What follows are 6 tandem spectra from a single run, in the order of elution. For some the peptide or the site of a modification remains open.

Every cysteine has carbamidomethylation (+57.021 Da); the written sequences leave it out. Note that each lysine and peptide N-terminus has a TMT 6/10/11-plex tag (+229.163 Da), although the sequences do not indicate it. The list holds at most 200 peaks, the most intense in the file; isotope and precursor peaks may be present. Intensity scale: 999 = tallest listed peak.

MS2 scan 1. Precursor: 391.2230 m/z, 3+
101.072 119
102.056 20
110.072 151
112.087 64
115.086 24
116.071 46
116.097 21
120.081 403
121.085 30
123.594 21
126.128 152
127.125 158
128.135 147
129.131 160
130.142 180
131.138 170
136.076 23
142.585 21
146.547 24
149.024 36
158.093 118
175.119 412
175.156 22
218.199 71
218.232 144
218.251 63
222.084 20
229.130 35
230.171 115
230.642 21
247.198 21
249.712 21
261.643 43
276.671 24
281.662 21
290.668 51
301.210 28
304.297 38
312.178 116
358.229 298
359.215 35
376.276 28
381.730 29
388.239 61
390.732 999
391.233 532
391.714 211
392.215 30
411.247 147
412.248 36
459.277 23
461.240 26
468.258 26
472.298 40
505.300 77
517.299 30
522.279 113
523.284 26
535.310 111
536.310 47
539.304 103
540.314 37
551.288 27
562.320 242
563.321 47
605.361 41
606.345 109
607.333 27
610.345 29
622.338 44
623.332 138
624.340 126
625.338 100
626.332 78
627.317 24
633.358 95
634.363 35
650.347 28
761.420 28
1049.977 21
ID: QFGAQVHR (very strong)
Matched peaks: 175.119 (y1), 312.178 (y2), 411.247 (y3), 539.304 (y4), 610.345 (y5), 358.229 (b1), 505.300 (b2), 562.320 (b3), 633.358 (b4), 761.420 (b5), 158.093 (y1-NH3), 522.279 (y4-NH3), 261.643 (y4-NH3^2+), 650.347 (y6-NH3), 605.361 (a4), 101.072 (imm. Q), 110.072 (imm. H), 112.087 (imm. R-NH3), 120.081 (imm. F), 230.171 (intact tag), 126.128 (tag reporter), 127.125 (tag reporter), 128.135 (tag reporter), 129.131 (tag reporter), 130.142 (tag reporter), 131.138 (tag reporter), 121.085 (imm. F 13C), 412.248 (y3 13C), 523.284 (y4-NH3 13C), 563.321 (b3 13C), 634.363 (b4 13C)

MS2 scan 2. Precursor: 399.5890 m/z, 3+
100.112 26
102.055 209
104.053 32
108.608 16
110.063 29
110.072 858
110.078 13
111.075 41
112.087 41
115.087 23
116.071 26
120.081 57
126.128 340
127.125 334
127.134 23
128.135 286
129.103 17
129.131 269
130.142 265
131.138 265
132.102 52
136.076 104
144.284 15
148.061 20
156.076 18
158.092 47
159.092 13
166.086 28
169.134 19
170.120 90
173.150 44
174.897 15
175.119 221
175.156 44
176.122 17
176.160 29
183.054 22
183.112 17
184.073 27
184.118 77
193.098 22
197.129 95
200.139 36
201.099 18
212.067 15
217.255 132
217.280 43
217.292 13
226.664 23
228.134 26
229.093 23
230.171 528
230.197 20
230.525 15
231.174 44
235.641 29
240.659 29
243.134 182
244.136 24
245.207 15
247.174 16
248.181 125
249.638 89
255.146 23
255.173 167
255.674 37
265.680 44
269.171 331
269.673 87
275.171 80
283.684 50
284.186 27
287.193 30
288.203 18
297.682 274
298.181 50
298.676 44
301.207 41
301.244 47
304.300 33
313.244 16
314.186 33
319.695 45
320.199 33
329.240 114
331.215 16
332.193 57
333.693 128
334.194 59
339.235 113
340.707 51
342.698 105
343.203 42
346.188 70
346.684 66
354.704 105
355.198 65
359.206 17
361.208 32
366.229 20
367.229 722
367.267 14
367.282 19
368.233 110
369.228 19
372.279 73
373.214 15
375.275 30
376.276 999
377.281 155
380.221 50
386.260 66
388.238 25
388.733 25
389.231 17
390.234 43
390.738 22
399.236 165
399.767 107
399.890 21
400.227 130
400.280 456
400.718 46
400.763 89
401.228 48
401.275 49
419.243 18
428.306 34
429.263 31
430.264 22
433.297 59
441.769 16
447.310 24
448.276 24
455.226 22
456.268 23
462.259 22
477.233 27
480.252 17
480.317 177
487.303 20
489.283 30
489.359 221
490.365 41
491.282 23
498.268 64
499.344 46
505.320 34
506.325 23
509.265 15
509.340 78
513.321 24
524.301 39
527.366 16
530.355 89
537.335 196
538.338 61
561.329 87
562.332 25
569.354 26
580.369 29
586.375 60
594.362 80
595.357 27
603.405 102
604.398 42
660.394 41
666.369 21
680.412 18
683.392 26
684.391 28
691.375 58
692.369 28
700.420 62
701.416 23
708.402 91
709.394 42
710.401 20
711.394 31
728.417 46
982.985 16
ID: HLNGGIK (moderate)
Matched peaks: 376.276 (y1), 489.359 (y2), 603.405 (y4), 367.229 (b1), 184.118 (b1^2+), 480.317 (b2), 240.659 (b2^2+), 594.362 (b3), 297.682 (b3^2+), 708.402 (b5), 354.704 (b5^2+), 586.375 (y4-NH3), 700.420 (y5-NH3), 691.375 (b5-NH3), 346.188 (b5-NH3^2+), 339.235 (a1), 200.139 (LN-CO internal), 228.134 (LN internal), 229.093 (NGG internal), 110.072 (imm. H), 230.171 (intact tag), 126.128 (tag reporter), 127.125 (tag reporter), 127.134 (tag reporter), 128.135 (tag reporter), 129.131 (tag reporter), 130.142 (tag reporter), 131.138 (tag reporter), 111.075 (imm. H 13C), 231.174 (intact tag 13C), 298.181 (b3^2+ 13C), 368.233 (b1 13C), 377.281 (y1 13C), 490.365 (y2 13C)

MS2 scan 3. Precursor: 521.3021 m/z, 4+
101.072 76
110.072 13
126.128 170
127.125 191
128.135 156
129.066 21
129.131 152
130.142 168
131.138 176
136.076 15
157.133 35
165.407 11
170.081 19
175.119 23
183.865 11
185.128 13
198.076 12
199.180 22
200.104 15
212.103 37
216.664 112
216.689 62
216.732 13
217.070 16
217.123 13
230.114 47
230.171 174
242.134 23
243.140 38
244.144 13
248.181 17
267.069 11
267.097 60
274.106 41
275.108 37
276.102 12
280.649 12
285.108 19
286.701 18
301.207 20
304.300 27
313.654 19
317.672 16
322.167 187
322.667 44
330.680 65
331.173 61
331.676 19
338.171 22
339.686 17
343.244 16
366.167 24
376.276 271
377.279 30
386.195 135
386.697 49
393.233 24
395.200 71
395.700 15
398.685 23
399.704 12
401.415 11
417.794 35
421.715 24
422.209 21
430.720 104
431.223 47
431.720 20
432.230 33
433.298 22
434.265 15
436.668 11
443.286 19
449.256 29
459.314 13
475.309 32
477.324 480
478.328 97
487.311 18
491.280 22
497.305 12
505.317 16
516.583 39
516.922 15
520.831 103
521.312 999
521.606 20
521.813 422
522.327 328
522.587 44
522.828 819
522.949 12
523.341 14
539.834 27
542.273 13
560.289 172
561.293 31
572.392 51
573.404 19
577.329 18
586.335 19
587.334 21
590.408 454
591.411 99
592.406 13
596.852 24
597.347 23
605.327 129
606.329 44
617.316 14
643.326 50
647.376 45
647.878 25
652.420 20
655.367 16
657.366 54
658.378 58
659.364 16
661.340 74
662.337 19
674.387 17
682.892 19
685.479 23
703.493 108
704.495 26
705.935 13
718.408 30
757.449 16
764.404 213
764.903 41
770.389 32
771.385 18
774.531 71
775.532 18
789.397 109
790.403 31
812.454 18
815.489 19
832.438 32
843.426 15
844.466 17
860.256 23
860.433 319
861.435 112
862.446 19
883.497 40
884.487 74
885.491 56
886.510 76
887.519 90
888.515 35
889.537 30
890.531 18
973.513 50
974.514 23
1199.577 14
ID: GFGNIATNEDTKK (strong)
Matched peaks: 376.276 (y1), 417.794 (y3^2+), 475.309 (y4^2+), 539.834 (y5^2+), 596.852 (y6^2+), 647.376 (y7^2+), 682.892 (y8^2+), 434.265 (b2), 491.280 (b3), 605.327 (b4), 718.408 (b5), 674.387 (y8-NH3^2+), 577.329 (a4), 230.171 (intact tag), 126.128 (tag reporter), 127.125 (tag reporter), 128.135 (tag reporter), 129.131 (tag reporter), 130.142 (tag reporter), 131.138 (tag reporter), 377.279 (y1 13C), 606.329 (b4 13C), 647.878 (y7^2+ 13C)
Looks chimeric with: DSQTQAILTK (3+, m/z 521.64): 432.230 (b2), 477.324 (y2), 560.289 (b3), 590.408 (y3), 661.340 (b4), 703.493 (y4), 774.531 (y5), 789.397 (b5), 860.433 (b6), 973.513 (b7)

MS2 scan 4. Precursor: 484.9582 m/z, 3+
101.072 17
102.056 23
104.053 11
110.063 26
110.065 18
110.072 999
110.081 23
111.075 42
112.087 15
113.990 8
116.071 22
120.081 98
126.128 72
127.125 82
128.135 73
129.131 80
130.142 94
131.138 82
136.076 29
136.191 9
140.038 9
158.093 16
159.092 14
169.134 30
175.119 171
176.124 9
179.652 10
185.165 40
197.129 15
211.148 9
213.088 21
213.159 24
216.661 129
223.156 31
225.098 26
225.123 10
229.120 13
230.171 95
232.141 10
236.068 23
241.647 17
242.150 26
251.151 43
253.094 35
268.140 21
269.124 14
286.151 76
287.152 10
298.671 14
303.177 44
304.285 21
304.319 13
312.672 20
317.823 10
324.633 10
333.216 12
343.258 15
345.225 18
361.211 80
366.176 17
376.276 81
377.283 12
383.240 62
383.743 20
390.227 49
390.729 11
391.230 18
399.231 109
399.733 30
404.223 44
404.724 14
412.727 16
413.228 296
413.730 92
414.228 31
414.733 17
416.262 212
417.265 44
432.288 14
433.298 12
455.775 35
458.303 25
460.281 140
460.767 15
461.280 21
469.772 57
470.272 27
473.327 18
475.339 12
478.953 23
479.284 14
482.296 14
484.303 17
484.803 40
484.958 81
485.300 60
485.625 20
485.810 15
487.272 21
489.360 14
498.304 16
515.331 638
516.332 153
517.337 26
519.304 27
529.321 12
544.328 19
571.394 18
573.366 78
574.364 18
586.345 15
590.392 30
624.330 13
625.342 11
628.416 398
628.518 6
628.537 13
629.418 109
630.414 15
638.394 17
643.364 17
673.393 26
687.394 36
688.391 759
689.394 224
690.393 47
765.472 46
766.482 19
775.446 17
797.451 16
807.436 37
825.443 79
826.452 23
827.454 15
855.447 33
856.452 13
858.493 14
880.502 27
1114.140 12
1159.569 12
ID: MVLDHLVIQR (very strong)
Matched peaks: 175.119 (y1), 303.177 (y2), 416.262 (y3), 515.331 (y4), 628.416 (y5), 765.472 (y6), 383.240 (y6^2+), 880.502 (y7), 361.211 (b1), 460.281 (b2), 573.366 (b3), 688.391 (b4), 825.443 (b5), 413.228 (b5^2+), 469.772 (b6^2+), 519.304 (b7^2+), 158.093 (y1-NH3), 286.151 (y2-NH3), 399.231 (y3-NH3), 498.304 (y4-NH3), 807.436 (b5-H2O), 404.223 (b5-H2O^2+), 460.767 (b6-H2O^2+), 333.216 (a1), 432.288 (a2), 797.451 (a5), 478.953 (parent-H2O^3+), 484.958 (parent^3+), 185.165 (VL-CO internal), 213.159 (VL internal), 223.156 (HL-CO internal), 225.098 (DH-CO internal), 229.120 (LD internal), 242.150 (IQ internal), 251.151 (HL internal), 253.094 (DH internal), 366.176 (LDH internal), 101.072 (imm. Q), 104.053 (imm. M), 110.072 (imm. H), 112.087 (imm. R-NH3), 230.171 (intact tag), 126.128 (tag reporter), 127.125 (tag reporter), 128.135 (tag reporter), 129.131 (tag reporter), 130.142 (tag reporter), 131.138 (tag reporter), 111.075 (imm. H 13C), 176.124 (y1 13C), 287.152 (y2-NH3 13C), 383.743 (y6^2+ 13C), 404.724 (b5-H2O^2+ 13C), 413.730 (b5^2+ 13C), 414.228 (b5^2+ 13C2), 414.733 (b5^2+ 13C3), 417.265 (y3 13C), 461.280 (b2 13C), 470.272 (b6^2+ 13C), 479.284 (parent-H2O^3+ 13C), 516.332 (y4 13C), 517.337 (y4 13C2), 574.364 (b3 13C), 629.418 (y5 13C), 689.394 (b4 13C), 690.393 (b4 13C2), 766.482 (y6 13C), 826.452 (b5 13C), 827.454 (b5 13C2)

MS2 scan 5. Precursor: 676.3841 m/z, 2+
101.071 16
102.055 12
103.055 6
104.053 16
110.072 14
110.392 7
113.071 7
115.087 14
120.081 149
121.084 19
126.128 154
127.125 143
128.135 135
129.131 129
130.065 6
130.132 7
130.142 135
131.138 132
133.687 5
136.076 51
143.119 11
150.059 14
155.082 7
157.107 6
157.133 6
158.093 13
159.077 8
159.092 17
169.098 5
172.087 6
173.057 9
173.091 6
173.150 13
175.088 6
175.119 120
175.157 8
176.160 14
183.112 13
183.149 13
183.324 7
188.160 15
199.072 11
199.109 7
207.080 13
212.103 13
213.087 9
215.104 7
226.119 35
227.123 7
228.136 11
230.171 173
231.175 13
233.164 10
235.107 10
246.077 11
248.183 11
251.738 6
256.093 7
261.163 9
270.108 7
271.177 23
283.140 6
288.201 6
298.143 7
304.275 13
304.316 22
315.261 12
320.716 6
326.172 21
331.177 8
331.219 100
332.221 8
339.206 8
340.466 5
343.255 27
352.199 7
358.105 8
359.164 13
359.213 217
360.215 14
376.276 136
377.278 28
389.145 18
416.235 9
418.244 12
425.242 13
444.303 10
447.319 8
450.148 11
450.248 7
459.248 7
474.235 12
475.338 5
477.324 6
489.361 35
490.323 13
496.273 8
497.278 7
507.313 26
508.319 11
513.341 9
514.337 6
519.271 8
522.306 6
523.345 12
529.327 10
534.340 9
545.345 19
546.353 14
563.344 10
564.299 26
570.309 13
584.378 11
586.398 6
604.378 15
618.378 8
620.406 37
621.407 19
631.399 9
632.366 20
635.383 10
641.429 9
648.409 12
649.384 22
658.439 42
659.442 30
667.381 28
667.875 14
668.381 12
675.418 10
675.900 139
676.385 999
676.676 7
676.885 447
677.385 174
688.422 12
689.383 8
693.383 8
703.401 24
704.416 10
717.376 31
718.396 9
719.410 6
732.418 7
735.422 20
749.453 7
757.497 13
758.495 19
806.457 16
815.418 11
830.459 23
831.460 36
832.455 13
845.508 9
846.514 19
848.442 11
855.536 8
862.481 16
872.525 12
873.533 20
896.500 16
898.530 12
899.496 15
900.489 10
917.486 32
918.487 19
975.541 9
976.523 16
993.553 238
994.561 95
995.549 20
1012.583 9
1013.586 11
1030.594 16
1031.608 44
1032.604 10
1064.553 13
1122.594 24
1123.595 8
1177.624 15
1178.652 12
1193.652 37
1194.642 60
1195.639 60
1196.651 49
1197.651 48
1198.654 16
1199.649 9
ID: EPGGFLSFLR (very strong)
Matched peaks: 175.119 (y1), 288.201 (y2), 522.306 (y4), 635.383 (y5), 896.500 (y8), 993.553 (y9), 359.213 (b1), 570.309 (b4), 717.376 (b5), 830.459 (b6), 917.486 (b7), 1064.553 (b8), 157.107 (y1-H2O), 158.093 (y1-NH3), 271.177 (y2-NH3), 418.244 (y3-NH3), 975.541 (y9-H2O), 976.523 (y9-NH3), 899.496 (b7-H2O), 331.219 (a1), 689.383 (a5), 667.381 (parent-H2O^2+), 676.385 (parent^2+), 212.103 (PGG internal), 102.055 (imm. E), 120.081 (imm. F), 230.171 (intact tag), 126.128 (tag reporter), 127.125 (tag reporter), 128.135 (tag reporter), 129.131 (tag reporter), 130.132 (tag reporter), 130.142 (tag reporter), 131.138 (tag reporter), 121.084 (imm. F 13C), 231.175 (intact tag 13C), 332.221 (a1 13C), 360.215 (b1 13C), 676.885 (parent^2+ 13C), 677.385 (parent^2+ 13C2), 918.487 (b7 13C), 994.561 (y9 13C)

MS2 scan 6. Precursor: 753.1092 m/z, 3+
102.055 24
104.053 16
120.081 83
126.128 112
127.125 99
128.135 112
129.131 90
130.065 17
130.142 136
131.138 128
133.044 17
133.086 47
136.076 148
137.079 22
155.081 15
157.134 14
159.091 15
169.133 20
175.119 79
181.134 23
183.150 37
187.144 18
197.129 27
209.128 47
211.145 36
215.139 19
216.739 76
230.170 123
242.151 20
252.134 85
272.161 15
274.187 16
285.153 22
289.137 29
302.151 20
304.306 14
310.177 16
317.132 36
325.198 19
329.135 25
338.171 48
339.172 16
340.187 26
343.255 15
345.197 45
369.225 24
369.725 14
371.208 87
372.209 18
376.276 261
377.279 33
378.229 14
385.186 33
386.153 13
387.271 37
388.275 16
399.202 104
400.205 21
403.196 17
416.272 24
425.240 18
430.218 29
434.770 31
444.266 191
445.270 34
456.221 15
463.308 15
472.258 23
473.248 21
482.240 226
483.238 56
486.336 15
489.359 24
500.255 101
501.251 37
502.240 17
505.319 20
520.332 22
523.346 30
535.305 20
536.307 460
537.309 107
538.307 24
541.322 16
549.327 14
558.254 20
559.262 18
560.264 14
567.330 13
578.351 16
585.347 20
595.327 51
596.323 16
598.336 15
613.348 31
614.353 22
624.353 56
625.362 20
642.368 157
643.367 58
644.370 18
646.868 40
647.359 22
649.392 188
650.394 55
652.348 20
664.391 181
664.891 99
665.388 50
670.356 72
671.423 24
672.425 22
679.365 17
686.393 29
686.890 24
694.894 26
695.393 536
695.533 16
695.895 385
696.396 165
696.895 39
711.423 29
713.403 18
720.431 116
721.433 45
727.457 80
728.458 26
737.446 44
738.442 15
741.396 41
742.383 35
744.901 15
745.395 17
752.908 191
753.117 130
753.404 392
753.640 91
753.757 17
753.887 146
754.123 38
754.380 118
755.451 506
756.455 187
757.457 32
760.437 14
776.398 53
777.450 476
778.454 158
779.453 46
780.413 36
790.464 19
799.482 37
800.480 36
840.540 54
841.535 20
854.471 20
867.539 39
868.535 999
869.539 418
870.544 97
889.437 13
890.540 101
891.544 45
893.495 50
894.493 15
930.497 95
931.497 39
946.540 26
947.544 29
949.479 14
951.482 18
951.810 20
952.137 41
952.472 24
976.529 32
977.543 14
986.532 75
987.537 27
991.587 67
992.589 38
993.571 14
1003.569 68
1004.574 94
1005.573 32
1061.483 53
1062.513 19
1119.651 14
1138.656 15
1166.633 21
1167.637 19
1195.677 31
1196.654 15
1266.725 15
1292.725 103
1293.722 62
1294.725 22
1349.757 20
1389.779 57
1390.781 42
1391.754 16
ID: DVPTILPPGFTIGAICK (very strong)
Matched peaks: 376.276 (y1), 536.307 (y2), 649.392 (y3), 325.198 (y3^2+), 720.431 (y4), 777.450 (y5), 890.540 (y6), 991.587 (y7), 1138.656 (y8), 1195.677 (y9), 598.336 (y9^2+), 1292.725 (y10), 646.868 (y10^2+), 1389.779 (y11), 695.393 (y11^2+), 345.197 (b1), 444.266 (b2), 541.322 (b3), 642.368 (b4), 755.451 (b5), 868.535 (b6), 1266.725 (b10), 686.393 (y11-H2O^2+), 624.353 (b4-H2O), 737.446 (b5-H2O), 1349.757 (b11-H2O), 416.272 (a2), 727.457 (a5), 840.540 (a6), 155.081 (PG internal), 169.133 (VP-CO internal), 183.150 (LP-CO internal), 187.144 (TI-CO internal), 197.129 (VP internal), 211.145 (LP internal), 215.139 (TI internal), 242.151 (IGA internal), 252.134 (PPG internal), 272.161 (TIG internal), 302.151 (PGF internal), 399.202 (PPGF internal), 403.196 (PGFT internal), 120.081 (imm. F), 133.044 (imm. C(cam)), 230.170 (intact tag), 126.128 (tag reporter), 127.125 (tag reporter), 128.135 (tag reporter), 129.131 (tag reporter), 130.142 (tag reporter), 131.138 (tag reporter), 377.279 (y1 13C), 400.205 (PPGF internal 13C), 445.270 (b2 13C), 537.309 (y2 13C), 643.367 (b4 13C), 644.370 (b4 13C2), 650.394 (y3 13C), 686.890 (y11-H2O^2+ 13C), 695.895 (y11^2+ 13C), 696.396 (y11^2+ 13C2), 696.895 (y11^2+ 13C3), 721.433 (y4 13C), 728.458 (a5 13C), 756.455 (b5 13C), 757.457 (b5 13C2), 778.454 (y5 13C), 779.453 (y5 13C2), 869.539 (b6 13C), 870.544 (b6 13C2), 891.544 (y6 13C), 992.589 (y7 13C), 1293.722 (y10 13C), 1294.725 (y10 13C2), 1390.781 (y11 13C)

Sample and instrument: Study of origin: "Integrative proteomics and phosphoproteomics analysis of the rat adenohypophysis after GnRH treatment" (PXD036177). The biological source of the sample is Rattus norvegicus. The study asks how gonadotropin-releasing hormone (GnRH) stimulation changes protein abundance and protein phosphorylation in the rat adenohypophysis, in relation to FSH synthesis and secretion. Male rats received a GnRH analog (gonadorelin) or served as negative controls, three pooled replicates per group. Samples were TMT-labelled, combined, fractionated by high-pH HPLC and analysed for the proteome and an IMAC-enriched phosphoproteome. The sample: material: adenohypophysis; multiplexed conditions: negative control and GnRH (gonadorelin) treated. The enzyme used for digestion was trypsin. Run on Q Exactive HF, fragmented with HCD.